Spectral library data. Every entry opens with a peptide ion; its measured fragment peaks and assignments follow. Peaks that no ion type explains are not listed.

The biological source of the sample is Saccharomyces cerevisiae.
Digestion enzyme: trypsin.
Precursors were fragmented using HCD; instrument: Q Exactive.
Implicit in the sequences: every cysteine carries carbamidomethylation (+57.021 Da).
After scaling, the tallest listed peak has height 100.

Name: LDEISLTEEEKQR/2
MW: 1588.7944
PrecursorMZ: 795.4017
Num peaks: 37
175.118 9 y(1)+
187.143 2 internal-LT-CO
197.128 3 internal-LT-H2O
201.123 16 a(2)+
215.138 8 internal-LT
217.081 2 internal-DE-CO
229.118 40 b(2)+
243.133 3 internal-EI
245.076 17 internal-DE
303.176 8 y(2)+
330.164 7 a(3)+
340.149 2 b(3)-H2O+
358.160 67 b(3)+
431.272 15 y(3)+
443.249 4 a(4)+
445.188 2 internal-DEIS
471.244 3 b(4)+
540.262 7 b(5)-H2O+
551.283 2 y(9)-H2O++
558.274 7 b(5)+
560.291 14 y(9)++
607.827 2 y(10)-H2O++
616.826 9 y(10)++
681.348 11 y(11)++
689.362 14 y(5)+
738.858 9 y(12)++
786.394 7 parent-H2O++
818.397 23 y(6)+
901.436 3 b(8)+
919.446 64 y(7)+
1015.511 2 y(8)-NH3+
1032.525 30 y(8)+
1101.561 8 y(9)-H2O+
1102.539 7 y(9)-NH3+
1119.563 100 y(9)+
1232.639 16 y(10)+
1361.696 3 y(11)+
Assignment confidence: 99%

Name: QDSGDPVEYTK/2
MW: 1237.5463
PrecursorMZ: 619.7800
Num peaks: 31
101.071 15 a(1)+
129.102 41 y(1)-H2O+
130.085 31 y(1)-NH3+
136.076 46 imm. Y
145.061 5 internal-SG
147.112 47 y(1)+
169.133 27 internal-PV-CO
197.128 8 internal-PV
216.098 4 a(2)+
226.083 7 b(2)-H2O+
227.066 27 b(2)-NH3+
230.149 5 y(2)-H2O+
244.092 13 b(2)+
248.162 35 y(2)+
260.085 18 internal-DSG
314.098 7 b(3)-NH3+
326.169 21 internal-PVE
368.694 20 y(6)++
371.117 7 b(4)-NH3+
411.222 35 y(3)+
485.159 48 b(5)-H2O+
486.155 9 b(5)-NH3+
489.230 7 y(9)-H2O++
540.264 27 y(4)+
590.280 6 internal-PVEYT
610.782 17 parent-H2O++
611.270 16 parent-NH3++
639.323 11 y(5)+
736.388 100 y(6)+
810.316 15 b(8)-H2O+
995.460 15 y(9)+
Assignment confidence: 99%